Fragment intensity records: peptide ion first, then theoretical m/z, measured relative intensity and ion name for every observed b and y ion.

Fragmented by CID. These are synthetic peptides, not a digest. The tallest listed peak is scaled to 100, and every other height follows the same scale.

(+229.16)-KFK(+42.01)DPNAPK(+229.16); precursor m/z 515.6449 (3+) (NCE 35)
[188.642 2.0] = y1++
[237.168 7.0] = y2++
[272.686 1.0] = y3++
[338.223 8.0] = b3++
[376.276 4.0] = y1+
[378.234 54.0] = y5++
[395.737 10.0] = b4++
[435.748 9.0] = y6++
[444.263 3.0] = b5++
[473.328 47.0] = y2+
[501.285 14.0] = b6++
[505.334 5.0] = b2+
[536.803 100.0] = b7++
[544.366 7.0] = y3+
[658.409 1.0] = y4+
[675.439 5.0] = b3+
[755.461 4.0] = y5+
[790.466 20.0] = b4+
[870.488 2.0] = y6+
[1072.599 1.0] = b7+

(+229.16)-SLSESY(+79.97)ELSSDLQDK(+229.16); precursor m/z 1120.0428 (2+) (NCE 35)
[317.202 3.0] = b1+
[376.276 58.0] = y1+
[430.286 17.0] = b2+
[491.303 15.0] = y2+
[511.272 1.0] = y7++
[517.318 12.0] = b3+
[619.361 18.0] = y3+
[646.361 51.0] = b4+
[732.445 100.0] = y4+
[733.393 33.0] = b5+
[753.850 2.0] = y10++
[797.366 1.0] = y11++
[847.472 21.0] = y5+
[905.403 2.0] = y13++
[934.504 31.0] = y6+
[961.945 2.0] = y14++
[976.423 9.0] = b6+
[1021.536 50.0] = y7+
[1105.465 21.0] = b7+
[1134.620 24.0] = y8+
[1218.549 34.0] = b8+
[1263.663 10.0] = y9+
[1305.581 6.0] = b9+
[1392.613 2.0] = b10+
[1506.693 10.0] = y10+
[1507.640 60.0] = b11+
[1593.725 23.0] = y11+
[1620.724 9.0] = b12+
[1748.783 10.0] = b13+
[1809.799 14.0] = y13+
[1863.810 48.0] = b14+
[1922.883 4.0] = y14+

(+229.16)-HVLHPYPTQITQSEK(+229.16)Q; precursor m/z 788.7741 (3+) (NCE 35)
[233.652 3.0] = b2++
[358.724 18.0] = b4++
[367.229 7.0] = b1+
[407.250 7.0] = b5++
[466.298 16.0] = b2+
[475.261 23.0] = y6++
[488.782 28.0] = b6++
[504.334 16.0] = y2+
[537.308 3.0] = b7++
[579.382 39.0] = b3+
[587.832 8.0] = b8++
[595.833 2.0] = y8++
[633.377 15.0] = y3+
[646.356 1.0] = y9++
[651.861 37.0] = b9++
[694.883 38.0] = y10++
[708.404 46.0] = b10++
[716.440 100.0] = b4+
[720.409 37.0] = y4+
[758.927 9.0] = b11++
[776.414 4.0] = y11++
[813.493 8.0] = b5+
[822.957 22.0] = b12++
[824.941 51.0] = y12++
[848.468 23.0] = y5+
[866.473 7.0] = b13++
[893.470 4.0] = y13++
[930.994 19.0] = b14++
[949.515 66.0] = y6+
[976.557 49.0] = b6+
[999.547 3.0] = y15++
[1062.599 20.0] = y7+
[1109.623 2.0] = b15++
[1174.657 2.0] = b8+
[1190.658 6.0] = y8+
[1291.706 3.0] = y9+
[1302.716 2.0] = b9+
[1388.758 35.0] = y10+
[1415.800 1.0] = b10+
[1551.822 1.0] = y11+

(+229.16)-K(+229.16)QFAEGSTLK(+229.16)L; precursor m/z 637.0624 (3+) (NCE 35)
[294.218 9.3] = b1++
[358.247 27.8] = b2++
[431.781 59.3] = b3++
[467.300 40.7] = b4++
[488.797 3.7] = y7++
[489.360 46.3] = y2+
[524.316 3.7] = y8++
[531.821 100.0] = b5++
[560.332 51.9] = b6++
[587.428 59.3] = b1+
[597.850 1.9] = y9++
[602.444 31.5] = y3+
[603.848 40.7] = b7++
[654.372 46.3] = b8++
[703.492 25.9] = y4+
[710.914 31.5] = b9++
[715.487 5.6] = b2+
[790.524 18.5] = y5+
[847.545 63.0] = y6+
[862.555 7.4] = b3+
[889.543 1.9] = b10++
[933.592 5.6] = b4+
[976.588 24.1] = y7+
[1047.625 16.7] = y8+
[1062.635 5.6] = b5+
[1119.656 7.4] = b6+
[1194.693 5.6] = y9+
[1206.688 3.7] = b7+
[1307.736 1.9] = b8+
[1322.752 3.7] = y10+
[1420.820 3.7] = b9+

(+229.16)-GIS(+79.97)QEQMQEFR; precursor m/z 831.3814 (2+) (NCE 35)
[287.192 13.0] = b1+
[322.187 73.0] = y2+
[400.276 33.0] = b2+
[451.230 11.0] = y3+
[484.219 4.0] = y7++
[548.248 1.0] = y8++
[567.274 7.0] = b3+
[579.289 30.0] = y4+
[631.747 5.0] = y9++
[688.289 11.0] = y10++
[695.333 13.0] = b4+
[710.329 51.0] = y5+
[824.375 4.0] = b5+
[838.388 52.0] = y6+
[952.434 37.0] = b6+
[967.430 37.0] = y7+
[1083.474 27.0] = b7+
[1095.489 100.0] = y8+
[1211.533 14.0] = b8+
[1262.487 11.0] = y9+
[1340.575 43.0] = b9+
[1375.571 4.0] = y10+
[1487.644 17.0] = b10+

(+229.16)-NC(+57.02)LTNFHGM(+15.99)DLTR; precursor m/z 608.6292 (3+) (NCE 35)
[389.251 60.0] = y3+
[423.200 40.0] = y7++
[496.735 20.0] = y8++
[504.244 30.0] = b2+
[587.287 10.0] = b8++
[617.328 20.0] = b3+
[651.313 10.0] = y5+
[660.805 10.0] = b9++
[708.334 100.0] = y6+
[718.376 70.0] = b4+
[774.860 10.0] = b11++
[832.418 60.0] = b5+
[845.393 40.0] = y7+
[979.487 70.0] = b6+

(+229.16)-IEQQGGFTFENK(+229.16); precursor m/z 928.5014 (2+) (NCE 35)
[343.254 22.0] = b1+
[376.276 25.0] = y1+
[472.297 70.0] = b2+
[490.319 61.0] = y2+
[600.355 40.0] = b3+
[619.361 27.0] = y3+
[728.414 55.0] = b4+
[757.378 2.0] = y11++
[766.430 39.0] = y4+
[785.435 30.0] = b5+
[842.457 26.0] = b6+
[867.477 49.0] = y5+
[989.525 40.0] = b7+
[1014.546 18.0] = y6+
[1071.567 27.0] = y7+
[1090.573 21.0] = b8+
[1128.589 100.0] = y8+
[1237.641 19.0] = b9+
[1256.647 32.0] = y9+
[1366.684 54.0] = b10+
[1384.706 33.0] = y10+
[1480.727 19.0] = b11+
[1513.748 49.0] = y11+

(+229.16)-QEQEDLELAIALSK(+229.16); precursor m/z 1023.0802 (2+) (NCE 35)
[358.229 12.0] = b1+
[376.276 21.0] = y1+
[463.308 34.0] = y2+
[472.821 3.0] = y7++
[487.271 27.0] = b2+
[576.392 28.0] = y3+
[593.884 3.0] = y9++
[615.330 13.0] = b3+
[647.429 58.0] = y4+
[715.919 6.0] = y11++
[744.373 19.0] = b4+
[760.513 31.0] = y5+
[779.948 1.0] = y12++
[831.550 36.0] = y6+
[844.469 3.0] = y13++
[859.399 100.0] = b5+
[944.634 44.0] = y7+
[972.484 28.0] = b6+
[1073.677 22.0] = y8+
[1101.526 47.0] = b7+
[1186.761 71.0] = y9+
[1214.610 40.0] = b8+
[1285.647 53.0] = b9+
[1301.788 19.0] = y10+
[1398.731 49.0] = b10+
[1430.830 11.0] = y11+
[1469.769 41.0] = b11+
[1558.889 13.0] = y12+
[1582.853 17.0] = b12+
[1669.885 15.0] = b13+
[1687.932 13.0] = y13+

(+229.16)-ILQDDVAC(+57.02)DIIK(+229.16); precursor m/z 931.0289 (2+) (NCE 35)
[343.254 23.0] = b1+
[376.276 41.0] = y1+
[456.338 13.0] = b2+
[489.360 23.0] = y2+
[584.397 22.0] = b3+
[602.444 95.0] = y3+
[699.424 77.0] = b4+
[703.363 1.0] = y10++
[717.471 20.0] = y4+
[759.905 1.0] = y11++
[814.451 100.0] = b5+
[877.501 32.0] = y5+
[913.519 31.0] = b6+
[948.539 26.0] = y6+
[984.556 22.0] = b7+
[1047.607 61.0] = y7+
[1144.587 14.0] = b8+
[1162.634 59.0] = y8+
[1259.614 80.0] = b9+
[1277.661 18.0] = y9+
[1372.698 20.0] = b10+
[1405.719 11.0] = y10+
[1485.782 29.0] = b11+
[1518.803 28.0] = y11+

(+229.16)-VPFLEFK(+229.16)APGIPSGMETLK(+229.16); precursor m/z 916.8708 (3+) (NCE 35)
[329.239 12.0] = b1+
[376.276 5.0] = y1+
[489.360 3.0] = y2+
[546.302 4.0] = y8++
[573.360 2.0] = b3+
[590.407 6.0] = y3+
[660.410 14.0] = b7++
[679.881 3.0] = y11++
[686.444 2.0] = b4+
[695.929 15.0] = b8++
[715.400 1.0] = y12++
[719.450 3.0] = y4+
[744.455 1.0] = b9++
[772.966 10.0] = b10++
[815.486 24.0] = b5+
[829.508 43.0] = b11++
[850.491 2.0] = y5+
[894.029 4.0] = y13++
[907.512 2.0] = y6+
[962.555 2.0] = b6+
[967.563 11.0] = y14++
[994.544 2.0] = y7+
[1015.581 2.0] = b15++
[1032.084 3.0] = y15++
[1080.102 2.0] = b16++
[1088.626 3.0] = y16++
[1091.597 47.0] = y8+
[1130.626 2.0] = b17++
[1162.160 1.0] = y17++
[1187.168 1.0] = b18++
[1204.681 2.0] = y9+
[1210.687 100.0] = y18++
[1261.702 4.0] = y10+
[1319.813 2.0] = b7+
[1358.755 19.0] = y11+
[1390.850 4.0] = b8+
[1429.792 4.0] = y12+
[1658.008 2.0] = b11+

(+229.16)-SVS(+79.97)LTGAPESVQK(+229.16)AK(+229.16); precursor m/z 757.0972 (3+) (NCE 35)
[317.202 9.0] = b1+
[376.276 14.0] = y1+
[402.789 3.0] = y3++
[416.271 12.0] = b2+
[447.313 11.0] = y2+
[466.818 9.0] = y4++
[516.352 5.0] = y5++
[559.869 19.0] = y6++
[583.269 2.0] = b3+
[624.390 1.0] = y7++
[672.916 100.0] = y8++
[696.353 2.0] = b4+
[708.435 71.0] = y9++
[736.945 31.0] = y10++
[787.469 45.0] = y11++
[797.401 2.0] = b5+
[804.571 9.0] = y3+
[844.011 48.0] = y12++
[854.422 4.0] = b6+
[911.989 7.0] = b13++
[925.459 16.0] = b7+
[927.511 6.0] = y13++
[932.629 11.0] = y4+
[947.508 6.0] = b14++
[977.045 2.0] = y14++
[1022.512 2.0] = b8+
[1031.698 3.0] = y5+
[1118.730 3.0] = y6+
[1151.555 3.0] = b9+
[1344.825 5.0] = y8+

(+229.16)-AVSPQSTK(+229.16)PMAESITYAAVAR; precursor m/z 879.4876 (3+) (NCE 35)
[301.207 16.0] = b1+
[400.276 20.0] = b2+
[416.262 2.0] = y4+
[487.299 28.0] = y5+
[629.382 100.0] = b8++
[650.362 5.0] = y6+
[677.908 2.0] = b9++
[690.353 1.0] = y13++
[712.419 11.0] = b5+
[743.429 19.0] = b10++
[751.410 13.0] = y7+
[778.947 15.0] = b11++
[799.451 6.0] = b6+
[843.468 29.0] = b12++
[864.494 17.0] = y8+
[868.982 7.0] = y14++
[886.984 8.0] = b13++
[900.499 6.0] = b7+
[919.506 10.0] = y15++
[943.526 9.0] = b14++
[951.526 22.0] = y9+
[963.022 18.0] = y16++
[994.050 15.0] = b15++
[1027.051 3.0] = y17++
[1075.582 77.0] = b16++
[1080.568 12.0] = y10+
[1111.101 17.0] = b17++
[1119.094 58.0] = y19++
[1146.619 18.0] = b18++
[1151.605 13.0] = y11+
[1168.628 31.0] = y20++
[1196.153 7.0] = b19++
[1231.672 10.0] = b20++
[1257.757 5.0] = b8+
[1282.646 5.0] = y12+
[1379.699 69.0] = y13+
[1736.957 1.0] = y14+

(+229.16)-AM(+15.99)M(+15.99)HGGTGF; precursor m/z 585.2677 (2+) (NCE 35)
[223.108 8.5] = y2+
[301.207 4.9] = b1+
[324.155 8.5] = y3+
[366.672 21.9] = b4++
[381.177 7.3] = y4+
[395.183 52.4] = b5++
[423.694 74.4] = b6++
[435.168 2.4] = y8++
[438.198 28.1] = y5+
[448.243 21.9] = b2+
[474.217 75.6] = b7++
[502.728 72.0] = b8++
[575.257 9.8] = y6+
[595.278 12.2] = b3+
[722.293 3.7] = y7+
[732.337 100.0] = b4+
[789.359 17.1] = b5+
[846.380 8.5] = b6+
[869.328 2.4] = y8+